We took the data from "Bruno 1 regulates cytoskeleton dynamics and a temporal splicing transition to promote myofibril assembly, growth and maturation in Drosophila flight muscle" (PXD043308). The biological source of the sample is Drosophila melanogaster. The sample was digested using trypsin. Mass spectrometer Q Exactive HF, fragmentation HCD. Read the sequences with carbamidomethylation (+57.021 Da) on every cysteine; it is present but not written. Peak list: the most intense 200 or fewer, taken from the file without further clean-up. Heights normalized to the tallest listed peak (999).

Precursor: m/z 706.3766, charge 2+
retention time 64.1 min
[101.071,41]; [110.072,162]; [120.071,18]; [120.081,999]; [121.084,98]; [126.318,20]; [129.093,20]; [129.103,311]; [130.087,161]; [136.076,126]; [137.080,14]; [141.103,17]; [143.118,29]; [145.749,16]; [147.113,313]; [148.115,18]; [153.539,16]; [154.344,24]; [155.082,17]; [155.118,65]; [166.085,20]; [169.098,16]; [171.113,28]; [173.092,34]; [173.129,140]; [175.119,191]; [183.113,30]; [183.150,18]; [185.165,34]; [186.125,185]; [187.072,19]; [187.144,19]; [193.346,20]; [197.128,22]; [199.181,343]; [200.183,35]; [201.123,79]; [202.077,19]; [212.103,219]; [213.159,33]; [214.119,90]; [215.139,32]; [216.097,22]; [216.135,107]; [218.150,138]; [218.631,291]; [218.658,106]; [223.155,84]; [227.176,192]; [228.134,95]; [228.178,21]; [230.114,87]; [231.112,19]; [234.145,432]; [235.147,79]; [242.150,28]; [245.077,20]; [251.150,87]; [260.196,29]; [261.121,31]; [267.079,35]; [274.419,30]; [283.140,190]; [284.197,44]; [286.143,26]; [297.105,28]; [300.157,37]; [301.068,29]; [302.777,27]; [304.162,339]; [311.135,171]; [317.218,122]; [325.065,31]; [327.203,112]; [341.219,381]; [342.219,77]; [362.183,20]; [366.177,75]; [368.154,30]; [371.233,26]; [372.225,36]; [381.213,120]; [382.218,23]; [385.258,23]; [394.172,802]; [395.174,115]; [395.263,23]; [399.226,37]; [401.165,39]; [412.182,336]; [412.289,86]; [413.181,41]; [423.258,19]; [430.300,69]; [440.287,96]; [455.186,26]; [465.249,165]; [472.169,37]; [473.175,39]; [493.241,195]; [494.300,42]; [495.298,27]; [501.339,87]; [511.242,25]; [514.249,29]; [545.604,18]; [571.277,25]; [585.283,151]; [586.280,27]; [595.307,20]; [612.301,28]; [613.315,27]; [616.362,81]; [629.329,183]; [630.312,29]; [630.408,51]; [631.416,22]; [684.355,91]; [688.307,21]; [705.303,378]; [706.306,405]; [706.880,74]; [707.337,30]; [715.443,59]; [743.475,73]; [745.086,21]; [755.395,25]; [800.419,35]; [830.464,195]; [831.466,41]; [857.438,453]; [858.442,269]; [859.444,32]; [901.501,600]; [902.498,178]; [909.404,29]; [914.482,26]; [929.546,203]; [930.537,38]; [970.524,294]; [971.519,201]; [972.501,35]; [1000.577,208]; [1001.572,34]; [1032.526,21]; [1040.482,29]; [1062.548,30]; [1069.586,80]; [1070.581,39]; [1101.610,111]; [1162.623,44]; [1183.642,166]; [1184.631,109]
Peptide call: (pyro)-QAGATVADVDALVAK
Match probability: 99%
Error: +2.3 ppm
Matched intensity: 34%
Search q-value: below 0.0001
Neutral mass: 1410.739 Da
Residues the ladder does not order: Q1-A4
Fragment assignments:
101.071	imm(Q)
129.103	y1-H2O
130.087	y1-NH3
147.113	y1
148.115	y1 M+1
155.082	a2
201.123	y2-NH3
212.103	a3
218.150	y2
230.114	internal GAT
283.140	a4
284.197	internal ALV
300.157	internal DAL
311.135	b4
317.218	y3
394.172	b5-H2O
395.174	b5-H2O M+1
399.226	internal VDAL
401.165	internal ADVD
412.182	b5
412.289	y4-H2O
413.181	b5 M+1
430.300	y4
493.241	b6-H2O
501.339	y5
616.362	y6
715.443	y7
830.464	y8
831.466	y8 M+1
901.501	y9
902.498	y9 M+1
1000.577	y10
1001.572	y10 M+1
1101.610	y11